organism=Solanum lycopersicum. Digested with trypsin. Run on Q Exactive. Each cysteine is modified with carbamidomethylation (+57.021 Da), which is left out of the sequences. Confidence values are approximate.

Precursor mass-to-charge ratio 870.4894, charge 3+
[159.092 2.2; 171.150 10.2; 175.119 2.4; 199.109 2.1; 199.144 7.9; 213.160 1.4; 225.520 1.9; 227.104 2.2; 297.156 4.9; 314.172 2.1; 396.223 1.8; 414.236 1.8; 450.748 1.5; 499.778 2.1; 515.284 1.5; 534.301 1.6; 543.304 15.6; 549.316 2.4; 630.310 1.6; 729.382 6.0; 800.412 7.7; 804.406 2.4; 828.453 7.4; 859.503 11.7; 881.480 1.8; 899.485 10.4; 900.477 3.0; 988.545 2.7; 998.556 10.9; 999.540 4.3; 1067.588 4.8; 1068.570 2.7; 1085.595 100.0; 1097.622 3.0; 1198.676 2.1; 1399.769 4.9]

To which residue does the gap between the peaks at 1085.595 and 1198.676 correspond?
The separation is 113.081, consistent with leucine or isoleucine (L/I) at residue mass 113.084.

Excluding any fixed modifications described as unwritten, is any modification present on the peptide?
No, none.

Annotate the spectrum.
| m/z | ion |
|---|---|
| 175.12 | y(1) |
| 859.50 | y(8) |
| 988.55 | y(9) |
| 1085.60 | y(10) |
| 543.30 | y(10)²⁺ |
| 1198.68 | y(11) |
| 1399.77 | y(13) |
| 199.14 | b(2) |
| 314.17 | b(3) |
| 729.38 | b(8) |
| 828.45 | b(9) |
| 899.49 | b(10) |
| 998.56 | b(11) |
| 1097.62 | b(12) |
| 1067.59 | y(10)-H2O |
| 1068.57 | y(10)-NH3 |
| 534.30 | y(10)-H2O²⁺ |
| 881.48 | b(10)-H2O |
| 171.15 | a(2) |
| 199.11 | int(PE-CO) |
| 213.16 | int(VL) |
| 227.10 | int(PE) |
| 414.24 | int(VLNS) |

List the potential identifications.
VVDGSSLAVAVVLNSIPEGTSQVVLR (0.99)

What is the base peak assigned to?
That peak, m/z 1085.595, is y(10): the last 10 residues (PEGTSQVVLR), charge 1+.

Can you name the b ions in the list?
b2, b3, b8, b9, b10, b11 and b12.

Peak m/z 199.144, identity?
Peak m/z 199.144 -> b(2): the first 2 residues (VV), charge 1+.